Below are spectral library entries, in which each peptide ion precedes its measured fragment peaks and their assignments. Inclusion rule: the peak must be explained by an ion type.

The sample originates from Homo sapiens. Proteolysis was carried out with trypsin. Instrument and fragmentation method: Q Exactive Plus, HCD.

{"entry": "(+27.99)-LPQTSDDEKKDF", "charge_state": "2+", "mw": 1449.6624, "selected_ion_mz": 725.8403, "Mz": [101.071, 102.055, 120.081, 239.138, 367.198, 409.207, 537.302, 655.292, 781.370, 896.395, 983.428, 1084.486, 1195.501], "abundance": [15.90, 50.45, 100.00, 39.87, 19.28, 28.20, 25.03, 37.66, 22.49, 17.84, 30.42, 42.59, 16.44], "assignment": ["imm Q", "imm E", "imm F", "b2", "b3", "y3", "y4", "y11^2", "y6", "y7", "y8", "y9", "y10-NH3"]}
Certainty: very likely